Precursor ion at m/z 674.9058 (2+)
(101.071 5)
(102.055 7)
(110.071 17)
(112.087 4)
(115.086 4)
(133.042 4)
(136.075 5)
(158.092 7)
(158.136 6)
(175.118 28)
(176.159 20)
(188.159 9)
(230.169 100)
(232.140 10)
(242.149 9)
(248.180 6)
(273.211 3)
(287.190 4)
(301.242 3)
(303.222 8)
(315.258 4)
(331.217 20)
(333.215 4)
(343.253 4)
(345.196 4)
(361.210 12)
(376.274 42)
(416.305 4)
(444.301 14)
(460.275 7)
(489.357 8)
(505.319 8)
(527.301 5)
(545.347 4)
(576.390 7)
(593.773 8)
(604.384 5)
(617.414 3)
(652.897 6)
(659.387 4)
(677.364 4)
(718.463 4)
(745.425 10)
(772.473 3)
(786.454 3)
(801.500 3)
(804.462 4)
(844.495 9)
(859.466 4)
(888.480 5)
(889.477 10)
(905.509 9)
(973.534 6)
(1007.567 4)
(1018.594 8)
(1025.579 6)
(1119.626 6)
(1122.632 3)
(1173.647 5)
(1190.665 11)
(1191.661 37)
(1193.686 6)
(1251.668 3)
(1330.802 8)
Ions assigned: {"imm E": 102.055, "whole tag": 230.169, "a1": 303.222, "b1": 331.217, "y1": 376.274, "a2": 416.305, "b2": 444.301, "y2": 505.319, "b3": 545.347, "y3": 604.384, "b5": 745.425, "y5-H2O": 786.454, "y5": 804.462, "b6": 844.495, "y6-NH3": 888.480, "y6": 905.509, "b7": 973.534, "y7": 1018.594}
Best candidate: [TMT6plex]-TITEAVEK[TMT6plex] (confidence 0.99)
PTMs: a TMT 6/10/11-plex tag on the N-terminus and a TMT 6/10/11-plex tag on K8
Chemical formula: C54[13C]8H107N11[15N]2O19
Monoisotopic mass: 1347.8015 Da
Precursor error: -3.3 ppm
Intensity explained: 44%
Backbone bonds with an ion: 6 of 7
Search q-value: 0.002
Stretches of unproven order: E4-A5

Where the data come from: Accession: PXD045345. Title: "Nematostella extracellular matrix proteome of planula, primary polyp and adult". The sample comes from Nematostella vectensis. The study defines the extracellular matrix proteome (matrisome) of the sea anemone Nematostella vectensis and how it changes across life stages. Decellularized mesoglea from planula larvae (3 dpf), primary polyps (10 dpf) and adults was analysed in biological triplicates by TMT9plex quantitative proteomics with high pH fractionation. Sample details: material: decellularized mesoglea (extracellular matrix). The peptides result from digestion with trypsin. Spectrometer: Q Exactive.